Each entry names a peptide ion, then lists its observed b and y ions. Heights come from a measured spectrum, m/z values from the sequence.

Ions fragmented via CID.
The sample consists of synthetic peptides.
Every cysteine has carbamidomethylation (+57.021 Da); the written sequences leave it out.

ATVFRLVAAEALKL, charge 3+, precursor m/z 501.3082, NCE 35
(173.092 m/z, 0.05) b2
(260.197 m/z, 0.09) y2
(272.160 m/z, 0.02) b3
(287.184 m/z, 0.01) y5++
(322.703 m/z, 0.05) y6++
(344.711 m/z, 0.05) b6++
(358.221 m/z, 0.08) y7++
(373.281 m/z, 0.10) y3
(394.245 m/z, 0.21) b7++
(407.755 m/z, 0.03) y8++
(419.229 m/z, 0.02) b4
(429.763 m/z, 0.21) b8++
(444.318 m/z, 0.32) y4
(464.297 m/z, 0.02) y9++
(465.282 m/z, 0.21) b9++
(529.803 m/z, 0.09) b10++
(542.348 m/z, 0.03) y10++
(565.322 m/z, 0.15) b11++
(573.361 m/z, 0.16) y5
(575.330 m/z, 0.03) b5
(615.882 m/z, 0.29) y11++
(621.864 m/z, 0.41) b12++
(644.398 m/z, 0.17) y6
(665.416 m/z, 1.00) y12++
(685.911 m/z, 0.61) b13++
(688.414 m/z, 0.08) b6
(715.435 m/z, 0.43) y7
(787.482 m/z, 0.08) b7
(814.503 m/z, 0.01) y8
(858.520 m/z, 0.05) b8
(929.557 m/z, 0.03) b9
(1058.599 m/z, 0.03) b10
(1129.636 m/z, 0.02) b11
(1242.720 m/z, 0.08) b12

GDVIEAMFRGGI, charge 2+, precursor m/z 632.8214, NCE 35
(189.123 m/z, 0.01) y2
(246.145 m/z, 0.28) y3
(272.124 m/z, 0.21) b3
(340.681 m/z, 0.04) y6++
(385.208 m/z, 0.24) b4
(402.246 m/z, 0.57) y4
(440.721 m/z, 0.02) y8++
(497.263 m/z, 0.21) y9++
(510.253 m/z, 0.27) b9++
(514.251 m/z, 0.32) b5
(538.763 m/z, 0.05) b10++
(546.797 m/z, 0.10) y10++
(549.314 m/z, 1.00) y5
(567.274 m/z, 0.81) b11++
(585.288 m/z, 0.45) b6
(604.311 m/z, 0.07) y11++
(680.355 m/z, 0.68) y6
(716.328 m/z, 0.56) b7
(751.392 m/z, 0.78) y7
(863.397 m/z, 0.32) b8
(880.435 m/z, 0.82) y8
(993.519 m/z, 0.16) y9
(1019.498 m/z, 0.98) b9
(1076.519 m/z, 0.10) b10
(1133.541 m/z, 0.16) b11

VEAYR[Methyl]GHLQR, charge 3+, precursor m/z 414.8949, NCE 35
(229.118 m/z, 0.11) b2
(303.178 m/z, 0.01) y2
(390.733 m/z, 0.01) y6++
(472.265 m/z, 0.08) y7++
(507.783 m/z, 1.00) y8++
(572.305 m/z, 0.48) y9++

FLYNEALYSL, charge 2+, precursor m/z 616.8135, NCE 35
(219.134 m/z, 0.46) y2
(261.160 m/z, 0.15) b2
(382.197 m/z, 0.46) y3
(424.223 m/z, 0.15) b3
(495.281 m/z, 0.77) y4
(538.266 m/z, 0.38) b4
(566.318 m/z, 0.62) y5
(667.309 m/z, 0.38) b5
(738.346 m/z, 0.69) b6
(809.404 m/z, 0.15) y7
(851.430 m/z, 0.69) b7
(972.467 m/z, 0.15) y8
(1014.493 m/z, 1.00) b8
(1101.525 m/z, 0.38) b9

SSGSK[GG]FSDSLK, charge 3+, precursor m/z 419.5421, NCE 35
(147.113 m/z, 0.11) y1
(175.071 m/z, 0.23) b2
(260.197 m/z, 0.01) y2
(275.148 m/z, 0.09) y5++
(281.135 m/z, 0.09) b5++
(319.125 m/z, 0.04) b4
(347.229 m/z, 0.09) y3
(348.682 m/z, 0.15) y6++
(354.669 m/z, 0.12) b6++
(398.185 m/z, 0.08) b7++
(455.699 m/z, 0.03) b8++
(462.256 m/z, 0.20) y4
(469.751 m/z, 0.08) y7++
(499.215 m/z, 0.02) b9++
(513.267 m/z, 0.23) y8++
(541.777 m/z, 1.00) y9++
(549.288 m/z, 0.54) y5
(555.757 m/z, 0.02) b10++
(561.263 m/z, 0.06) b5
(585.293 m/z, 0.26) y10++
(696.356 m/z, 0.24) y6
(708.331 m/z, 0.04) b6

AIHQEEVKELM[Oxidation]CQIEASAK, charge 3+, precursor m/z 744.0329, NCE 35
(305.182 m/z, 0.09) y3
(322.187 m/z, 0.26) b3
(373.706 m/z, 0.03) y7++
(376.219 m/z, 0.14) y4
(450.246 m/z, 0.14) b4
(453.721 m/z, 0.03) y8++
(505.262 m/z, 0.11) y5
(527.239 m/z, 0.06) y9++
(532.772 m/z, 0.11) b9++
(579.289 m/z, 0.14) b5
(583.781 m/z, 0.03) y10++
(589.314 m/z, 0.09) b10++
(618.346 m/z, 0.11) y6
(662.832 m/z, 0.11) b11++
(708.331 m/z, 0.20) b6
(712.350 m/z, 0.23) y12++
(761.884 m/z, 0.20) y13++
(807.400 m/z, 0.37) b7
(826.405 m/z, 0.20) y14++
(863.419 m/z, 0.09) b14++
(890.926 m/z, 0.69) y15++
(906.435 m/z, 0.26) y8
(927.940 m/z, 0.09) b15++
(935.495 m/z, 0.03) b8
(954.956 m/z, 1.00) y16++
(963.458 m/z, 0.09) b16++
(1006.974 m/z, 0.06) b17++
(1023.485 m/z, 0.43) y17++
(1042.493 m/z, 0.03) b18++
(1053.470 m/z, 0.14) y9
(1064.537 m/z, 0.09) b9
(1166.554 m/z, 0.06) y10
(1177.621 m/z, 0.03) b10